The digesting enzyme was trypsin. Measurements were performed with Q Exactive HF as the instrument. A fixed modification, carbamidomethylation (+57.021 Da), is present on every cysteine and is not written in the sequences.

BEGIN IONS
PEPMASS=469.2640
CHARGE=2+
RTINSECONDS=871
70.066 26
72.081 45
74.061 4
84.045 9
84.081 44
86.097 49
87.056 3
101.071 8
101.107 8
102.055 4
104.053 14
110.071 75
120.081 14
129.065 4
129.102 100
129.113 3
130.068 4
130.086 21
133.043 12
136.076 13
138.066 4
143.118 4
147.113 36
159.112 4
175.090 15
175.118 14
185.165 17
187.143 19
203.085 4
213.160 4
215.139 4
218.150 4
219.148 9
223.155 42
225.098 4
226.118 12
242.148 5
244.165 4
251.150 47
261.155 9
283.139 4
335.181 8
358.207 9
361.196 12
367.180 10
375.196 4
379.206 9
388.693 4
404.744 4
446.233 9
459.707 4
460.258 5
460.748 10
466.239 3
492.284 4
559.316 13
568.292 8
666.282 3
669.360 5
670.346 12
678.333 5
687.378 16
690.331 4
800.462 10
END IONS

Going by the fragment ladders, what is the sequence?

Precursor record: m/z 469.2640 | charge 2+ | neutral mass 936.513 Da.

Start at 19.018 (water plus a proton) and follow the y series from the C-terminus:
y1 147.113: +128.095 = K
y2 261.155: +114.042 = N
y(n) 375.196: +114.041 = tentatively N, or G + G
y(n) 446.233: +71.037 = A
y(n) 559.316: +113.083 = L/I
y(n) 687.378: +128.062 = Q
y(n) 800.462: +113.084 = L/I
From the final y ion to the whole peptide (MH+): 137.06 = H

b series, reading in from the N-terminus, initial value a proton (1.007):
b2 251.150: +250.143 = a gap consistent with H + L/I
b3 379.206: +128.056 = Q
b4 492.284: +113.078 = L/I

Together the steps give HLQLA[gap 114.041]NK, with each open stretch written as its mass. Read L as L or I.

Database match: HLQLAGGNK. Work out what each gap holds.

Gap 114.041 -> GG (114.043)
The whole peptide comes to 936.514 Da, against 936.513 measured.

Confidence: 0.99
Fragment ions: y1-18 (129.10); imm. H (110.07); imm. L/I (86.10); b2 (251.15); imm. K-17 (84.08); a2 (223.16); y1 (147.11); y1-17 (130.09); y7 (687.38); y6 (559.32); y7-17 (670.35); b3-18 (361.20); precursor-17^2+ (460.75); y8 (800.46); imm. Q-17 (84.05); b3 (379.21); y2 (261.16); y5 (446.23); imm. K (101.11); imm. Q (101.07); precursor-18^2+ (460.26); LQ internal (242.15); b4 (492.28); y4 (375.20); AG internal (129.07); imm. N (87.06)